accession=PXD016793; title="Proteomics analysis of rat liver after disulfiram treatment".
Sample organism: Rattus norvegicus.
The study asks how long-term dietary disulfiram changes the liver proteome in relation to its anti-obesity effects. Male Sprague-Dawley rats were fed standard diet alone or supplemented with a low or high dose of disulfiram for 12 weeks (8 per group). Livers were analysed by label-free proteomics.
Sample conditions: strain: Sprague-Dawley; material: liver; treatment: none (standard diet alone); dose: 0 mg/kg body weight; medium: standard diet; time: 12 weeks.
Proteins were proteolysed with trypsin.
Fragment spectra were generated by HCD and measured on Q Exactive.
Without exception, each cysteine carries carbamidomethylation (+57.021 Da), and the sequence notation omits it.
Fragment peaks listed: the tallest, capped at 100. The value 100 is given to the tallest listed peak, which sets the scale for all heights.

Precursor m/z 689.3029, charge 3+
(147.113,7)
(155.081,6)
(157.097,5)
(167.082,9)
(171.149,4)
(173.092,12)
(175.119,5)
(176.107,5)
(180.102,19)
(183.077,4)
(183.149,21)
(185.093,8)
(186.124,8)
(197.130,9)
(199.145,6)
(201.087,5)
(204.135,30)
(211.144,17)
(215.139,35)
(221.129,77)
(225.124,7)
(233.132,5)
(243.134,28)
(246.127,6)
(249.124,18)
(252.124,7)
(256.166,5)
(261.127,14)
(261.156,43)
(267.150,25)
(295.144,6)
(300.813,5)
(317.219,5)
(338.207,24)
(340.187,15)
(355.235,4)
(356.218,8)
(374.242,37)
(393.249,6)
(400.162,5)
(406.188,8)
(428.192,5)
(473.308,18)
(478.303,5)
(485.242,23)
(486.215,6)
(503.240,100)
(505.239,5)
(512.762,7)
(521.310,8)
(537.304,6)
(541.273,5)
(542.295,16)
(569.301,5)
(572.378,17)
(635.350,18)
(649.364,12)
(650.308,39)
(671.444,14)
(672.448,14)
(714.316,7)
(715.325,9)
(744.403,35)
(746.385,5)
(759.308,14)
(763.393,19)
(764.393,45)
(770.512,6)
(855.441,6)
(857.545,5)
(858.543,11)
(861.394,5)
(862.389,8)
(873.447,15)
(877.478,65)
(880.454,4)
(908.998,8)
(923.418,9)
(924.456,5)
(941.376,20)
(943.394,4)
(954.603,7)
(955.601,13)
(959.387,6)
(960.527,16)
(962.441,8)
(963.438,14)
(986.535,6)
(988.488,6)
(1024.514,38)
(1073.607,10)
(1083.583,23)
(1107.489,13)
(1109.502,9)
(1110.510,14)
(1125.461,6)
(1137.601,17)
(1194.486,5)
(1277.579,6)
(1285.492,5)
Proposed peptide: EAPFN[+0.9840]HFDPSCLFPACR
Chance of being right: 90%
Modified residues: deamidation on N5
Formula: C92H128N24O27S2
Mass error: +2.2 ppm
Explained intensity: 18%
Bonds covered: 8 of 16
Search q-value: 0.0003
Protein: Carbonic anhydrase 3 (Ca3, P14141)
Location: 172-188
Protein's organism: Rattus norvegicus
Order not fixed by the main ion series: E1-A2, P3-D8, P9-S10, A15-C16
Ion assignments: y1 (175.119), y3 (406.188), y4 (503.240), y4^2+ (252.124), y5 (650.308), y6 (763.393), y7 (923.418), b2 (201.087), b8 (959.387), y4-NH3 (486.215), b2-H2O (183.077), b8-H2O (941.376), b10-H2O (1125.461), b11-H2O (1285.492), a2 (173.092)